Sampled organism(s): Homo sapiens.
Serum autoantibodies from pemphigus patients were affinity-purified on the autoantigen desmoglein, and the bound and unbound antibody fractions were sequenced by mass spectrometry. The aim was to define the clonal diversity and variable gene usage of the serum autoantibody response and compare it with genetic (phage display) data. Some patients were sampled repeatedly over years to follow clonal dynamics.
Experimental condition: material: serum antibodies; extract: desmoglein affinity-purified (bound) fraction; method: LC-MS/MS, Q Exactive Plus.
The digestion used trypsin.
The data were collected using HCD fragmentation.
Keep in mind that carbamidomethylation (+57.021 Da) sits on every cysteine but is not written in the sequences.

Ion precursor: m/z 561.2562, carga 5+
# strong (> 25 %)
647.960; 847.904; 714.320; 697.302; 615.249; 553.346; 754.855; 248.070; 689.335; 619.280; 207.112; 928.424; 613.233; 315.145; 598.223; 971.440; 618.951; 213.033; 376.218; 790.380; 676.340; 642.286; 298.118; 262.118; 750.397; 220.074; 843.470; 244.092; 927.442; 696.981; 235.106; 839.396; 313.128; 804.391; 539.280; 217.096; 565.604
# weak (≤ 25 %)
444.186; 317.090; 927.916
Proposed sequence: WQEGNVFSCSVMHEALHNHYTQK (65%) / WQQ[Deamidated]GNVFSCSVMHEALHNHYTQK (20%) / WQQGN[Deamidated]VFSCSVMHEALHNHYTQK (5%)
Neutral mass: 2801.245 Da
Ion assignments, assuming the first: 376.22 -> y3 | 539.28 -> y4 | 676.34 -> y5 | 790.38 -> y6 | 927.44 -> y7 | 689.34 -> y11++ | 754.86 -> y12++ | 804.39 -> y13++ | 847.90 -> y14++ | 565.60 -> y14+++ | 927.92 -> y15++ | 618.95 -> y15+++ | 971.44 -> y16++ | 647.96 -> y16+++ | 696.98 -> y17+++ | 315.15 -> b2 | 444.19 -> b3 | 615.25 -> b5 | 714.32 -> b6 | 839.40 -> y14-NH3++ | 298.12 -> b2-NH3 | 598.22 -> b5-NH3 | 207.11 -> FS-CO internal | 217.10 -> FS-H2O internal | 220.07 -> SC-CO internal | 235.11 -> FS internal | 248.07 -> SC internal | 619.28 -> y15+++ isotope | 928.42 -> y15++ isotope